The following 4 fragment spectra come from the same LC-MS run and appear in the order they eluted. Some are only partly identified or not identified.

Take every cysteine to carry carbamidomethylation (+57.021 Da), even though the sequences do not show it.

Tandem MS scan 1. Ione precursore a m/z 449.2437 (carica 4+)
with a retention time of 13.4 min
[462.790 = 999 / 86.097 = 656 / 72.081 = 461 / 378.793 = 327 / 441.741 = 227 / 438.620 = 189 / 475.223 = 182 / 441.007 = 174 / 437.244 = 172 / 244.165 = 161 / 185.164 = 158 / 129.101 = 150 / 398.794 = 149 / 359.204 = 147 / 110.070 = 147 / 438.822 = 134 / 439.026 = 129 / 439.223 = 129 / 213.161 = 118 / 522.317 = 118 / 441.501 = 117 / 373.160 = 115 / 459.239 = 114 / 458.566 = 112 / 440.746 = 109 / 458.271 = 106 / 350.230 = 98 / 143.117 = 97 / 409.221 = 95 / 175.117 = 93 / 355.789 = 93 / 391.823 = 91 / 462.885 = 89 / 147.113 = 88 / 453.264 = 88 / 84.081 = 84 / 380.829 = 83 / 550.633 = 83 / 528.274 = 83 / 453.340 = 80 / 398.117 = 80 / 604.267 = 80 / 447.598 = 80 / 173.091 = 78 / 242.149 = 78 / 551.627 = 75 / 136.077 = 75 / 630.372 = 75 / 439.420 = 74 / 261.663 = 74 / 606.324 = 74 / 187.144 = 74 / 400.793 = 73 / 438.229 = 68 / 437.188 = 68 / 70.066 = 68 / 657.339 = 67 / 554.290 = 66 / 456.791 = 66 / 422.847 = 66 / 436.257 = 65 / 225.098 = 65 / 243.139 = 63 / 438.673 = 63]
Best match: VLGDAGHKVTVLEADNR
Certainty: 90%
Lower-ranked matches: none found
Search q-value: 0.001
Source protein: L-amino-acid oxidase (IL4I1, A0A5F5PJ15)
Fragment assignments:
175.117 y1 +R
475.223 y4 +ADN
604.267 y5 +E
459.239 y8^2 +TVL
213.161 b2 +VL
438.229 b5-18
185.164 a2
72.081 immonium V
84.081 immonium K-17
86.097 immonium L/I
110.070 immonium H

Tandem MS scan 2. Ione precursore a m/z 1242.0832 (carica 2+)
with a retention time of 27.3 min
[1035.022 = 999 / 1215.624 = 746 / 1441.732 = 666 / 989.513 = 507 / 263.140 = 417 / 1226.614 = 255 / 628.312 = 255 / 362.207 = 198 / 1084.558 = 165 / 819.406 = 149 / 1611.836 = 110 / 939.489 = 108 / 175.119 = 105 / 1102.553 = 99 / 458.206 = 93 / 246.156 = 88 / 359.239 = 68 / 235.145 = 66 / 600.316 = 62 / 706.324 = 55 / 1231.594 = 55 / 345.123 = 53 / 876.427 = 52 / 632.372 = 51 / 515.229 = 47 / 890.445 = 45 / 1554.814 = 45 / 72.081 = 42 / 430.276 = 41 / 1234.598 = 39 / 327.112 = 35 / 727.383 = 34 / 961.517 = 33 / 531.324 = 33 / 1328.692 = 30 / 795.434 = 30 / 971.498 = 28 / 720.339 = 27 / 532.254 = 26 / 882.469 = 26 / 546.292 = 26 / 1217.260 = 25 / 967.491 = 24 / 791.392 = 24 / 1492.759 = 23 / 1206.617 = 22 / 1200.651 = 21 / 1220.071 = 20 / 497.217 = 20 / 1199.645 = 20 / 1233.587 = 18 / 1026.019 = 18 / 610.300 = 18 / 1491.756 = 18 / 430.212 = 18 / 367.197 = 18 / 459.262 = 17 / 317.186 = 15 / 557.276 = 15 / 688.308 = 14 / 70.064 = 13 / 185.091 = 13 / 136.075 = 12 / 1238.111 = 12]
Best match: no peptide assigned

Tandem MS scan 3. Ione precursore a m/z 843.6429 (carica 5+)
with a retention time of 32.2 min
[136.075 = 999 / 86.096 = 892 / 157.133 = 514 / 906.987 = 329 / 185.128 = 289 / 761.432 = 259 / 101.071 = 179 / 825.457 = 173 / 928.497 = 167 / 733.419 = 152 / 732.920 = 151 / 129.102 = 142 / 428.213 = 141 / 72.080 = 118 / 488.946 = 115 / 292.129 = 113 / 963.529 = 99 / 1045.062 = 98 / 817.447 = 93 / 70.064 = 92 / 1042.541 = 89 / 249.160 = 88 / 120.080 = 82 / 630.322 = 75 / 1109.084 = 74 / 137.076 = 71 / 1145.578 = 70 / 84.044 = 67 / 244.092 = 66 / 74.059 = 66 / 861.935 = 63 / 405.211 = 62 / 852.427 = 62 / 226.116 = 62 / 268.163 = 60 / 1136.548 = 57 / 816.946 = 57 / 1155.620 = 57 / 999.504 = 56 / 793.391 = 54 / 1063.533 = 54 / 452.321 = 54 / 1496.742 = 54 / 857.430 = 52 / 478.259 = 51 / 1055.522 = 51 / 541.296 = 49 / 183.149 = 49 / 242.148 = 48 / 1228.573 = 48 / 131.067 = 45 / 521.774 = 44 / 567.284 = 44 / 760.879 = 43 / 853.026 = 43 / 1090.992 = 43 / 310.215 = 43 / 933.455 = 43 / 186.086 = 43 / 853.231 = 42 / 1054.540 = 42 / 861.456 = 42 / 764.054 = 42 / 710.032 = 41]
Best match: ALNEINQFYQKFPQYLQYLYQGPIVLNPWDQVKR
Certainty: 90%
Lower-ranked matches: none found
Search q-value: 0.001
Source protein: Alpha-S2-casein (CSN1S2, P02663)
Fragment assignments:
928.497 y7
1042.541 y8 +N
521.774 y8^2
1155.620 y9 +L
732.920 y12^2 +PIV
488.946 y12^3
761.432 y13^2 +G
825.457 y14^2 +Q
906.987 y15^2 +Y
963.529 y16^2 +L
1045.062 y17^2 +Y
1109.084 y18^2 +Q
185.128 b2 +AL
428.213 b4 +NE
541.296 b5 +I
1496.742 b12
999.504 b16^2
1063.533 b17^2 +Q
816.946 y14-17^2
852.427 b14-18^2
1054.540 b17-18^2
1136.548 b18-17^2
157.133 a2
186.086 internal QG
226.116 internal PQ
242.148 internal LQ
244.092 internal NE
268.163 internal GPI
292.129 internal YQ
405.211 internal QYL
630.322 internal PQYLQ
70.064 immonium P
72.080 immonium V
84.044 immonium E-18
86.096 immonium L/I
101.071 immonium Q
120.080 immonium F
136.075 immonium Y
137.076 immonium Y iso1
733.419 y12^2 iso1
817.447 y14-17^2 iso1

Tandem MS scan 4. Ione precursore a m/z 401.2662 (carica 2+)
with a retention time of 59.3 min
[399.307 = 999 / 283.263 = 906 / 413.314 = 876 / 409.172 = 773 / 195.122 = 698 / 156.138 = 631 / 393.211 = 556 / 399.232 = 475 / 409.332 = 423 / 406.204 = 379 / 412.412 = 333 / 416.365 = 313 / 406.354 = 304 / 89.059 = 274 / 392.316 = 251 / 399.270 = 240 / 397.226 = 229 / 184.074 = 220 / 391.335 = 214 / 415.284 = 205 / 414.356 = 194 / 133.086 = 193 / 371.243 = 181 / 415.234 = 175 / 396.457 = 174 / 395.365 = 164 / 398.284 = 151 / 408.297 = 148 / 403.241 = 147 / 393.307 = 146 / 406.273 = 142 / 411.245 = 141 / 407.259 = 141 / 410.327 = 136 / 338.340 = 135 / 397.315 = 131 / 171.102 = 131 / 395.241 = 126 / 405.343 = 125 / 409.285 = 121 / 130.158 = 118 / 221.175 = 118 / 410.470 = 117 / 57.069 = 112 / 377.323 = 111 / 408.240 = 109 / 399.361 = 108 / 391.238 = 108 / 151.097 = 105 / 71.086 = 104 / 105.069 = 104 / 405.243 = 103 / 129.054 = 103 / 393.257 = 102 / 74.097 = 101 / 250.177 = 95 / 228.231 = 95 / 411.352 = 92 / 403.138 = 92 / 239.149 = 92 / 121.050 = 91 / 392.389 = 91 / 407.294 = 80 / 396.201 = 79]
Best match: VPLVVFK
Certainty: 55%
Lower-ranked matches: anything else (confidence 45%)
Fragment assignments:
393.257 y3 +VFK
409.285 b4

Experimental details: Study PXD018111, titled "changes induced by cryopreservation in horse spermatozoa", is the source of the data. Biological source: Equus caballus. Conditions of this sample: material: spermatozoa; method: UHPLC-Q-TOF MS/MS, positive mode. Digestion of the proteins employed trypsin. The fragmentation method was CID.